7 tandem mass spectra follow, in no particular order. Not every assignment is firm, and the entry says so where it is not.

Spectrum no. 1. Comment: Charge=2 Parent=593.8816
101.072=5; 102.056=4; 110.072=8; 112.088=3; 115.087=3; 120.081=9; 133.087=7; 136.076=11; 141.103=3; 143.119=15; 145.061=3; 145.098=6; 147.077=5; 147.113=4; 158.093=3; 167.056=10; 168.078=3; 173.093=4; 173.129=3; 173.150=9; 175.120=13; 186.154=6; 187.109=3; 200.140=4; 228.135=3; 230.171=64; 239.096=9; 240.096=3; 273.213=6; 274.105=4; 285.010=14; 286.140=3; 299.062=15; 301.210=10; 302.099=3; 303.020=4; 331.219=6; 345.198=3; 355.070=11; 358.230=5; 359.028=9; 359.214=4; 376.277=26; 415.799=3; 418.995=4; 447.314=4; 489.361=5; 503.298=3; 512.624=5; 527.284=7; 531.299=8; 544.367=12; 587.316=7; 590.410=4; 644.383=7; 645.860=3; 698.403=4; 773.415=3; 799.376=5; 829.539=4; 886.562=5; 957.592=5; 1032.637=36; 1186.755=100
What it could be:
1. [TMT6plex]-AGPAATLK[TMT6plex], low
Peaks accounted for:
101.072=5 = n/a; 102.056=4 = n/a; 110.072=8 = n/a; 112.088=3 = n/a; 115.087=3 = n/a; 120.081=9 = n/a; 133.087=7 = n/a; 136.076=11 = n/a; 141.103=3 = n/a; 143.119=15 = n/a; 145.061=3 = n/a; 145.098=6 = n/a; 147.077=5 = n/a; 147.113=4 = n/a; 158.093=3 = n/a; 167.056=10 = n/a; 168.078=3 = n/a; 173.093=4 = n/a; 173.129=3 = n/a; 173.150=9 = n/a; 175.120=13 = n/a; 186.154=6 = n/a; 187.109=3 = n/a; 200.140=4 = n/a; 228.135=3 = n/a; 230.171=64 = tag ion; 239.096=9 = n/a; 240.096=3 = n/a; 273.213=6 = a1; 274.105=4 = n/a; 285.010=14 = n/a; 286.140=3 = n/a; 299.062=15 = n/a; 301.210=10 = b1; 302.099=3 = n/a; 303.020=4 = n/a; 331.219=6 = n/a; 345.198=3 = n/a; 355.070=11 = n/a; 358.230=5 = b2; 359.028=9 = n/a; 359.214=4 = n/a; 376.277=26 = y1; 415.799=3 = n/a; 418.995=4 = n/a; 447.314=4 = n/a; 489.361=5 = y2; 503.298=3 = n/a; 512.624=5 = n/a; 527.284=7 = n/a; 531.299=8 = n/a; 544.367=12 = n/a; 587.316=7 = n/a; 590.410=4 = y3; 644.383=7 = n/a; 645.860=3 = n/a; 698.403=4 = b6; 773.415=3 = n/a; 799.376=5 = n/a; 829.539=4 = y6; 886.562=5 = y7; 957.592=5 = n/a; 1032.637=36 = n/a; 1186.755=100 = precursor

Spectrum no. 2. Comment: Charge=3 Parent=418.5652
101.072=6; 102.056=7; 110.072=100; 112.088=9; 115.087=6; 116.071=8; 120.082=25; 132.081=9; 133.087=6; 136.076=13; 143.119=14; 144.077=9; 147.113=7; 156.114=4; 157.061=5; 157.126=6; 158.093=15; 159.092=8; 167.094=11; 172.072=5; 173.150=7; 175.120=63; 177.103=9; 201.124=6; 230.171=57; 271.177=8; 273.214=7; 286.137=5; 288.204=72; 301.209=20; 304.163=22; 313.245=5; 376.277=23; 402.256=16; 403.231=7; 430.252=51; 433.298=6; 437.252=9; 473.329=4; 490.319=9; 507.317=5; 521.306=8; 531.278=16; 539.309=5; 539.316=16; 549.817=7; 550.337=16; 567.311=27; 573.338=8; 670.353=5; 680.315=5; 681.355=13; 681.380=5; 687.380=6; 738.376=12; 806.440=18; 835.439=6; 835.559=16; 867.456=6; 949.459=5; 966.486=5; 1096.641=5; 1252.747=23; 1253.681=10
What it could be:
1. [TMT6plex]-AEHNGIDIR, high
Explained intensity: 60%; Cleavages seen: 8 of 8; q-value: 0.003; Order not shown by the fragments: none
Peaks accounted for:
101.072=6 = n/a; 102.056=7 = imm(E); 110.072=100 = imm(H); 112.088=9 = imm(R-NH3); 115.087=6 = n/a; 116.071=8 = n/a; 120.082=25 = n/a; 132.081=9 = n/a; 133.087=6 = n/a; 136.076=13 = n/a; 143.119=14 = n/a; 144.077=9 = int NG-CO; 147.113=7 = n/a; 156.114=4 = n/a; 157.061=5 = n/a; 157.126=6 = n/a; 158.093=15 = y1-NH3; 159.092=8 = n/a; 167.094=11 = n/a; 172.072=5 = int NG; 173.150=7 = n/a; 175.120=63 = y1; 177.103=9 = n/a; 201.124=6 = n/a; 230.171=57 = tag ion; 271.177=8 = y2-NH3; 273.214=7 = a1; 286.137=5 = n/a; 288.204=72 = y2; 301.209=20 = b1; 304.163=22 = n/a; 313.245=5 = n/a; 376.277=23 = n/a; 402.256=16 = a2; 403.231=7 = y3; 430.252=51 = b2; 433.298=6 = n/a; 437.252=9 = n/a; 473.329=4 = n/a; 490.319=9 = n/a; 507.317=5 = n/a; 521.306=8 = n/a; 531.278=16 = n/a; 539.309=5 = n/a; 539.316=16 = a3; 549.817=7 = n/a; 550.337=16 = n/a; 567.311=27 = b3; 573.338=8 = y5; 670.353=5 = y6-NH3; 680.315=5 = n/a; 681.355=13 = b4; 681.380=5 = n/a; 687.380=6 = y6; 738.376=12 = b5; 806.440=18 = n/a; 835.439=6 = n/a; 835.559=16 = n/a; 867.456=6 = n/a; 949.459=5 = b7-NH3; 966.486=5 = b7; 1096.641=5 = n/a; 1252.747=23 = n/a; 1253.681=10 = precursor

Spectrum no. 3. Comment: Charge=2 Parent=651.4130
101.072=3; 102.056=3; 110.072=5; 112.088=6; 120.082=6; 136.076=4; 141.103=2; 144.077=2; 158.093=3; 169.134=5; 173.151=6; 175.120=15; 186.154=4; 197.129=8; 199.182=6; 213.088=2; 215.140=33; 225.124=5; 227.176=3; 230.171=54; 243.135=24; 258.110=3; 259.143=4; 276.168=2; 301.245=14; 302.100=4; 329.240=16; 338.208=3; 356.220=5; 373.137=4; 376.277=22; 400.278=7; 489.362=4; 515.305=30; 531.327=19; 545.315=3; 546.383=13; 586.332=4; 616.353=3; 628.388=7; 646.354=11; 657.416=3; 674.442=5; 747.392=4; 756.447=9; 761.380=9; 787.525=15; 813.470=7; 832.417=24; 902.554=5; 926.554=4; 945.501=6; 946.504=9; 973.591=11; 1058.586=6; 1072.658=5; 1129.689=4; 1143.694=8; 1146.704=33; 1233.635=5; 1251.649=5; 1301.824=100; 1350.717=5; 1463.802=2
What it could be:
1. [TMT6plex]-VADLQGLK[TMT6plex], high
Explained intensity: 50%; Cleavages seen: 7 of 7; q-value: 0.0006; Order not shown by the fragments: none
Peaks accounted for:
101.072=3 = imm(Q); 102.056=3 = n/a; 110.072=5 = n/a; 112.088=6 = n/a; 120.082=6 = n/a; 136.076=4 = n/a; 141.103=2 = n/a; 144.077=2 = n/a; 158.093=3 = n/a; 169.134=5 = n/a; 173.151=6 = n/a; 175.120=15 = n/a; 186.154=4 = n/a; 197.129=8 = n/a; 199.182=6 = n/a; 213.088=2 = n/a; 215.140=33 = n/a; 225.124=5 = n/a; 227.176=3 = n/a; 230.171=54 = tag ion; 243.135=24 = n/a; 258.110=3 = n/a; 259.143=4 = n/a; 276.168=2 = n/a; 301.245=14 = a1; 302.100=4 = n/a; 329.240=16 = b1; 338.208=3 = n/a; 356.220=5 = n/a; 373.137=4 = n/a; 376.277=22 = y1; 400.278=7 = b2; 489.362=4 = y2; 515.305=30 = b3; 531.327=19 = n/a; 545.315=3 = n/a; 546.383=13 = y3; 586.332=4 = n/a; 616.353=3 = n/a; 628.388=7 = b4; 646.354=11 = n/a; 657.416=3 = y4-NH3; 674.442=5 = y4; 747.392=4 = n/a; 756.447=9 = b5; 761.380=9 = n/a; 787.525=15 = y5; 813.470=7 = b6; 832.417=24 = n/a; 902.554=5 = y6; 926.554=4 = b7; 945.501=6 = n/a; 946.504=9 = n/a; 973.591=11 = y7; 1058.586=6 = n/a; 1072.658=5 = n/a; 1129.689=4 = n/a; 1143.694=8 = n/a; 1146.704=33 = n/a; 1233.635=5 = n/a; 1251.649=5 = n/a; 1301.824=100 = precursor; 1350.717=5 = n/a; 1463.802=2 = n/a

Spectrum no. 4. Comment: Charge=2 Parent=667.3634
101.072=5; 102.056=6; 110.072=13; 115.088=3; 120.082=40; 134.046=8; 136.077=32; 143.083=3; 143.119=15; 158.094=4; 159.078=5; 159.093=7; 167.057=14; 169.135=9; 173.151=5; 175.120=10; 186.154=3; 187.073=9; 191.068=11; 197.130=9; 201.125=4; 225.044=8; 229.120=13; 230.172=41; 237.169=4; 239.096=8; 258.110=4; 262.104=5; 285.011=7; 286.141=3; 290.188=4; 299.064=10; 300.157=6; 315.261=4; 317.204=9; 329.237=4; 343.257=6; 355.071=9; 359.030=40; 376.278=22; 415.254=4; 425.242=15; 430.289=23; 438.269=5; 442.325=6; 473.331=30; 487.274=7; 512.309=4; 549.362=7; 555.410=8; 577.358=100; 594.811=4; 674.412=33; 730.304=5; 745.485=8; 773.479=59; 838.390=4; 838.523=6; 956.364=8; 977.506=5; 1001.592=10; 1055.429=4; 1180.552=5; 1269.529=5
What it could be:
1. [TMT6plex]-SLFPVIDAAGD, low
2. [TMT6plex]-SIFPVIDAAGD, low
Leucine and isoleucine cannot be told apart here.
Peaks accounted for, assuming the first:
101.072=5 = n/a; 102.056=6 = n/a; 110.072=13 = n/a; 115.088=3 = n/a; 120.082=40 = imm(F); 134.046=8 = y1; 136.077=32 = n/a; 143.083=3 = n/a; 143.119=15 = n/a; 158.094=4 = n/a; 159.078=5 = n/a; 159.093=7 = n/a; 167.057=14 = n/a; 169.135=9 = n/a; 173.151=5 = n/a; 175.120=10 = n/a; 186.154=3 = n/a; 187.073=9 = n/a; 191.068=11 = y2; 197.130=9 = n/a; 201.125=4 = n/a; 225.044=8 = n/a; 229.120=13 = n/a; 230.172=41 = tag ion; 237.169=4 = n/a; 239.096=8 = n/a; 258.110=4 = int DAA; 262.104=5 = y3; 285.011=7 = n/a; 286.141=3 = n/a; 290.188=4 = n/a; 299.064=10 = n/a; 300.157=6 = int IDA; 315.261=4 = n/a; 317.204=9 = b1; 329.237=4 = n/a; 343.257=6 = n/a; 355.071=9 = n/a; 359.030=40 = n/a; 376.278=22 = n/a; 415.254=4 = n/a; 425.242=15 = int PVID; 430.289=23 = b2; 438.269=5 = n/a; 442.325=6 = n/a; 473.331=30 = n/a; 487.274=7 = n/a; 512.309=4 = n/a; 549.362=7 = a3; 555.410=8 = n/a; 577.358=100 = b3; 594.811=4 = n/a; 674.412=33 = b4; 730.304=5 = n/a; 745.485=8 = a5; 773.479=59 = b5; 838.390=4 = n/a; 838.523=6 = n/a; 956.364=8 = n/a; 977.506=5 = n/a; 1001.592=10 = b7; 1055.429=4 = n/a; 1180.552=5 = n/a; 1269.529=5 = n/a

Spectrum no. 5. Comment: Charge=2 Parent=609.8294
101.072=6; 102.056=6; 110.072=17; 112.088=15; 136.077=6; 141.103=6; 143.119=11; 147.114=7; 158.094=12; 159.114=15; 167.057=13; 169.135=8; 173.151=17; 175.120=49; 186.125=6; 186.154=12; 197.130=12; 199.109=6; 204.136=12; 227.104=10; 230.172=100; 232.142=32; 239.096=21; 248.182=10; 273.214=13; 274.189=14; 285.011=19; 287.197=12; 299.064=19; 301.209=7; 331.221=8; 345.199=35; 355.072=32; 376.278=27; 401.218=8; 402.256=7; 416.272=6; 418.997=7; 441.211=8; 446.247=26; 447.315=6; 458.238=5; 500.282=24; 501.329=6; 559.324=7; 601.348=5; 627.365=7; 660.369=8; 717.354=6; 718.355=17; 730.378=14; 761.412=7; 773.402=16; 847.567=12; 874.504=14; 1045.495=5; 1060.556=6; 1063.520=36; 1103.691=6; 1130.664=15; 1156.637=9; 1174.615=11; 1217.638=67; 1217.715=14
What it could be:
1. [TMT6plex]-TDITTPEGR, high
Explained intensity: 31%; Cleavages seen: 7 of 8; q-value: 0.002; Order not shown by the fragments: P6-E7
Peaks accounted for:
101.072=6 = n/a; 102.056=6 = imm(E); 110.072=17 = n/a; 112.088=15 = imm(R-NH3); 136.077=6 = n/a; 141.103=6 = n/a; 143.119=11 = n/a; 147.114=7 = n/a; 158.094=12 = y1-NH3; 159.114=15 = n/a; 167.057=13 = n/a; 169.135=8 = n/a; 173.151=17 = n/a; 175.120=49 = y1; 186.125=6 = n/a; 186.154=12 = n/a; 197.130=12 = n/a; 199.109=6 = n/a; 204.136=12 = n/a; 227.104=10 = n/a; 230.172=100 = tag ion; 232.142=32 = y2; 239.096=21 = n/a; 248.182=10 = n/a; 273.214=13 = n/a; 274.189=14 = n/a; 285.011=19 = n/a; 287.197=12 = n/a; 299.064=19 = n/a; 301.209=7 = n/a; 331.221=8 = b1; 345.199=35 = n/a; 355.072=32 = n/a; 376.278=27 = n/a; 401.218=8 = n/a; 402.256=7 = n/a; 416.272=6 = n/a; 418.997=7 = n/a; 441.211=8 = y4-NH3; 446.247=26 = b2; 447.315=6 = n/a; 458.238=5 = y4; 500.282=24 = n/a; 501.329=6 = n/a; 559.324=7 = b3; 601.348=5 = n/a; 627.365=7 = n/a; 660.369=8 = b4; 717.354=6 = n/a; 718.355=17 = n/a; 730.378=14 = n/a; 761.412=7 = b5; 773.402=16 = y7; 847.567=12 = n/a; 874.504=14 = n/a; 1045.495=5 = n/a; 1060.556=6 = n/a; 1063.520=36 = n/a; 1103.691=6 = n/a; 1130.664=15 = n/a; 1156.637=9 = n/a; 1174.615=11 = n/a; 1217.638=67 = n/a; 1217.715=14 = n/a

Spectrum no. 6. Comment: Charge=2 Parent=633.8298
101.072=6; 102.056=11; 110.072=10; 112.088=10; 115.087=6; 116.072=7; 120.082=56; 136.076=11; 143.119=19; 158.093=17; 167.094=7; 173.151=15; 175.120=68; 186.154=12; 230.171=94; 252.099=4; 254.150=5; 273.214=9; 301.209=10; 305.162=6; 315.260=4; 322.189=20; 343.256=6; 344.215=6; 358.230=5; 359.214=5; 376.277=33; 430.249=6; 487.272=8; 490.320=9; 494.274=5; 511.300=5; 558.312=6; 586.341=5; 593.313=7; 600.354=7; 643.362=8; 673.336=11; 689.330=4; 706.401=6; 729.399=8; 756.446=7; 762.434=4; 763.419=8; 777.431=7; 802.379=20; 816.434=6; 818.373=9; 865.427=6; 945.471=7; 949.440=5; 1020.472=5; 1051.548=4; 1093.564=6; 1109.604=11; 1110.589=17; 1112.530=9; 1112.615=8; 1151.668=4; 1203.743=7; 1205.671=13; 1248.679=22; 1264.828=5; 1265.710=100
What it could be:
1. [TMT6plex]-QELESEFR, high
Explained intensity: 39%; Cleavages seen: 7 of 7; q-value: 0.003; Order not shown by the fragments: none
Peaks accounted for:
101.072=6 = imm(Q); 102.056=11 = imm(E); 110.072=10 = n/a; 112.088=10 = imm(R-NH3); 115.087=6 = n/a; 116.072=7 = n/a; 120.082=56 = imm(F); 136.076=11 = n/a; 143.119=19 = n/a; 158.093=17 = y1-NH3; 167.094=7 = n/a; 173.151=15 = n/a; 175.120=68 = y1; 186.154=12 = n/a; 230.171=94 = tag ion; 252.099=4 = n/a; 254.150=5 = n/a; 273.214=9 = n/a; 301.209=10 = n/a; 305.162=6 = y2-NH3; 315.260=4 = n/a; 322.189=20 = y2; 343.256=6 = n/a; 344.215=6 = n/a; 358.230=5 = b1; 359.214=5 = n/a; 376.277=33 = n/a; 430.249=6 = n/a; 487.272=8 = b2; 490.320=9 = n/a; 494.274=5 = n/a; 511.300=5 = n/a; 558.312=6 = n/a; 586.341=5 = n/a; 593.313=7 = n/a; 600.354=7 = b3; 643.362=8 = n/a; 673.336=11 = n/a; 689.330=4 = n/a; 706.401=6 = n/a; 729.399=8 = b4; 756.446=7 = n/a; 762.434=4 = n/a; 763.419=8 = n/a; 777.431=7 = n/a; 802.379=20 = n/a; 816.434=6 = b5; 818.373=9 = n/a; 865.427=6 = n/a; 945.471=7 = b6; 949.440=5 = n/a; 1020.472=5 = n/a; 1051.548=4 = n/a; 1093.564=6 = n/a; 1109.604=11 = n/a; 1110.589=17 = n/a; 1112.530=9 = n/a; 1112.615=8 = n/a; 1151.668=4 = n/a; 1203.743=7 = n/a; 1205.671=13 = n/a; 1248.679=22 = n/a; 1264.828=5 = n/a; 1265.710=100 = n/a

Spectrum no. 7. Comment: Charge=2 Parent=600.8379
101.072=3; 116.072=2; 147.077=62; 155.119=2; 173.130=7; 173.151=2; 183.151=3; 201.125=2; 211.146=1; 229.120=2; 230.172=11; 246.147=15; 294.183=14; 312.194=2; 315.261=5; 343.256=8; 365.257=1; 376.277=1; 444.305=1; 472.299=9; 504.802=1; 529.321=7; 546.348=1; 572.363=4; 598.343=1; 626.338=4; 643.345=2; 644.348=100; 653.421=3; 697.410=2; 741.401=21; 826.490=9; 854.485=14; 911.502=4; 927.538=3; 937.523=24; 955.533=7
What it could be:
1. [TMT6plex]-LEGDPLTVQ, high
Explained intensity: 93%; Cleavages seen: 8 of 8; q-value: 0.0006; Order not shown by the fragments: none
Peaks accounted for:
101.072=3 = imm(Q); 116.072=2 = n/a; 147.077=62 = y1; 155.119=2 = n/a; 173.130=7 = int TV-CO; 173.151=2 = n/a; 183.151=3 = int PL-CO; 201.125=2 = int TV; 211.146=1 = int PL; 229.120=2 = y2-NH3; 230.172=11 = tag ion; 246.147=15 = y2; 294.183=14 = int PLT-H2O; 312.194=2 = int PLT; 315.261=5 = a1; 343.256=8 = b1; 365.257=1 = n/a; 376.277=1 = n/a; 444.305=1 = a2; 472.299=9 = b2; 504.802=1 = n/a; 529.321=7 = b3; 546.348=1 = n/a; 572.363=4 = n/a; 598.343=1 = n/a; 626.338=4 = b4-H2O; 643.345=2 = n/a; 644.348=100 = b4; 653.421=3 = n/a; 697.410=2 = n/a; 741.401=21 = b5; 826.490=9 = a6; 854.485=14 = b6; 911.502=4 = n/a; 927.538=3 = a7; 937.523=24 = b7-H2O; 955.533=7 = b7

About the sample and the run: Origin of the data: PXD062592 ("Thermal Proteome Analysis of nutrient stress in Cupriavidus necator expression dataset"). Species of origin: Cupriavidus necator H16. Proteins were digested with trypsin. Source instrument: Q Exactive. Fragments with a clear isotope pattern were recalculated as singly charged ions.